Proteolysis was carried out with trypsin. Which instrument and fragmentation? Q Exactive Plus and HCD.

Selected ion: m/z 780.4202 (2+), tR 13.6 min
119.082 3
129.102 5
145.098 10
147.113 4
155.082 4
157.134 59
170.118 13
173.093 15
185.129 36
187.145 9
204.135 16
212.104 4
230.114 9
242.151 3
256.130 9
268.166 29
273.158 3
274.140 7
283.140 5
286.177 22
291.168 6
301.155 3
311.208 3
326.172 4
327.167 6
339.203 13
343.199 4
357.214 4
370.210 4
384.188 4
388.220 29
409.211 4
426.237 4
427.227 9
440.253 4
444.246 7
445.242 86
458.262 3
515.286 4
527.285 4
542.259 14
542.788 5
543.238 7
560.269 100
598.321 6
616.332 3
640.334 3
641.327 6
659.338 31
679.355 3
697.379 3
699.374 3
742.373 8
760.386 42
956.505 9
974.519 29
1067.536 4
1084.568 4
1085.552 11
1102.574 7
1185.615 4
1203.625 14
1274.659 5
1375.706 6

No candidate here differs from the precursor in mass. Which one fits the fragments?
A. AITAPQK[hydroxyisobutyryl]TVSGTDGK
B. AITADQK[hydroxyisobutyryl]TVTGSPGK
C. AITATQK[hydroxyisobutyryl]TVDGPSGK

C, AITATQK[hydroxyisobutyryl]TVDGPSGK.

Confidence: 0.90
Assigned peaks: y6 (560.269) | y5 (445.242) | a2 (157.134) | y8 (760.386) | b2 (185.129) | y7 (659.338) | y9 (974.519) | y4 (388.220) | b3-H2O (268.166) | b3 (286.177) | y2 (204.135) | int(TA) (173.093) | y11 (1203.625) | y6-H2O (542.259) | b4-H2O (339.203) | y10-NH3 (1085.552) | int(TA-CO) (145.098) | int(TQ) (230.114) | y5-H2O (427.227) | y9-H2O (956.505) | y8-H2O (742.373) | y3-NH3 (274.140) | int(TQK[hydroxyisobutyryl]) (444.246) | y10 (1102.574) | y6-NH3 (543.238) | y3 (291.168) | y13 (1375.706) | y7-H2O (641.327) | y1-H2O (129.102) | y10-H2O++ (542.788) | y12 (1274.659) | y1 (147.113) | b5-H2O (440.253) | int(TQK[hydroxyisobutyryl]-H2O) (426.237) | y11-H2O (1185.615) | y4-H2O (370.210) | y10-H2O (1084.568) | int(GP) (155.082) | int(QK[hydroxyisobutyryl]) (343.199) | b4 (357.214) | int(TQ-H2O) (212.104) | int(ATQK[hydroxyisobutyryl]) (515.286) | y13-H2O++ (679.355) | b5 (458.262) | y3-H2O (273.158)